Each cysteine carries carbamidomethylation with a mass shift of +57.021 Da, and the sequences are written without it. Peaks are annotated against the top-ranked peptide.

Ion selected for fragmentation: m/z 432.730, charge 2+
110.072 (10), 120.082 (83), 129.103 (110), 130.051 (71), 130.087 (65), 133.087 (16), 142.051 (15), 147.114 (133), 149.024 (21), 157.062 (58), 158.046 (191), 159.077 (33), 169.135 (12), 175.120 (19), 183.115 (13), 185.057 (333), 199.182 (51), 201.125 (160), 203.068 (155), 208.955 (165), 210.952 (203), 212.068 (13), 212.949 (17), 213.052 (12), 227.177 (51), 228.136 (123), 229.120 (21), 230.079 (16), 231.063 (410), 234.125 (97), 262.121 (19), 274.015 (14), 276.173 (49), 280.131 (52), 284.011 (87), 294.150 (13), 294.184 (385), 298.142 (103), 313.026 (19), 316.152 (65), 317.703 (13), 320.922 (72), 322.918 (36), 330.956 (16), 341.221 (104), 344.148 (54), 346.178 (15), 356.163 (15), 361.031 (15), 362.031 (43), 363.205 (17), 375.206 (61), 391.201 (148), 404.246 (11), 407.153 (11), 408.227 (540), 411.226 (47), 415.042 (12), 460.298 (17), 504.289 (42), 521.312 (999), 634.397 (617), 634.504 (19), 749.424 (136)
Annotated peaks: {"y1 +K": 147.11, "y2 +F": 294.18, "y3 +N": 408.23, "y4 +I": 521.31, "y5 +I": 634.40, "y5^2+": 317.70, "y6 +D": 749.42, "b2 +N(deam)D": 231.06, "b3 +I": 344.15, "y1-H2O": 129.10, "y1-NH3": 130.09, "y2-H2O": 276.17, "y3-NH3": 391.20, "y4-NH3": 504.29, "b2-H2O": 213.05, "a2": 203.07, "a3": 316.15, "internal II-CO": 199.18, "internal DI-CO": 201.13, "internal II": 227.18, "internal IN": 228.14, "internal DI": 229.12, "internal NF-CO": 234.13, "internal NF": 262.12, "internal IIN": 341.22, "internal INF": 375.21, "immonium F": 120.08}
Likeliest peptide: N(deam)DIINFK (0.99)
Mods: deamidation on N1 | Elemental formula: C39H61N9O13 | Theoretical neutral mass: 863.4389 Da | Bonds covered: 6 of 6

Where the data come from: Sample origin: Homo sapiens. Protease for the digest: trypsin. Fragment ions were generated by HCD.